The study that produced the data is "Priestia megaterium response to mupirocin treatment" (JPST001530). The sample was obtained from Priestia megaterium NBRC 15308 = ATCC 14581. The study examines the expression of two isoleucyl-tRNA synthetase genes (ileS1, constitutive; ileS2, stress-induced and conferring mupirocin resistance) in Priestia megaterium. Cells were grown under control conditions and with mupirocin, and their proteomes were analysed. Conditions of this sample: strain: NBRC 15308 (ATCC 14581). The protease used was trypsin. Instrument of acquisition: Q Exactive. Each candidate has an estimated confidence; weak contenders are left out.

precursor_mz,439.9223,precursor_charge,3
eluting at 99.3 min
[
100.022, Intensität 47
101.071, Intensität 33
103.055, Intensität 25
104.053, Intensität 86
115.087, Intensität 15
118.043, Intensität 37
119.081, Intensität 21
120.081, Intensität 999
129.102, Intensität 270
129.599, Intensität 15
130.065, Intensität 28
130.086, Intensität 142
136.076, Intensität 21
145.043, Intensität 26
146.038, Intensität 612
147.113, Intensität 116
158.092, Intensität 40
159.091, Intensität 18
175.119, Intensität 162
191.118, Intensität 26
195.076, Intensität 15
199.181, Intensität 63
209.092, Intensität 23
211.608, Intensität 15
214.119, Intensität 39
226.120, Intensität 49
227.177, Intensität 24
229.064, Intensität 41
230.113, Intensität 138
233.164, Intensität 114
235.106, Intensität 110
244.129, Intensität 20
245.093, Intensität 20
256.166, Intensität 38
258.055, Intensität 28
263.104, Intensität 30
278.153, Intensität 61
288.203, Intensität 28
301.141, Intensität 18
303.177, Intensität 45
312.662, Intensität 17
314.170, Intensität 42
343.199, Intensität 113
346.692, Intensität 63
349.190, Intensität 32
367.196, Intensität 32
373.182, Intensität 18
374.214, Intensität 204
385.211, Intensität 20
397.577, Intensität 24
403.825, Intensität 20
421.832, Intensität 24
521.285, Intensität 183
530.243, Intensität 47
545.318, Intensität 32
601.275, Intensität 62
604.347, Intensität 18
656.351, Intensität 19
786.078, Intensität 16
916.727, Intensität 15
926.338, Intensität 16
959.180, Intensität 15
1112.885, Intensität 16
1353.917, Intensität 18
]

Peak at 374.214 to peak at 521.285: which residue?
Observed difference: 147.071. Matching residue: phenylalanine (F). Residue mass: 147.068.

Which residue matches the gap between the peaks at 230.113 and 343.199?
The gap equals 113.086 and corresponds to leucine or isoleucine (L/I), which has a residue mass of 113.084.

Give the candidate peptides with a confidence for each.
TQLILDIFAQR, 99%

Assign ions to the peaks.
  120.081 immonium F
  374.214 y3
  521.285 y4
  175.119 y1
  230.113 b2
  343.199 b3
  303.177 y2
  158.092 y1-NH3
  101.071 immonium Q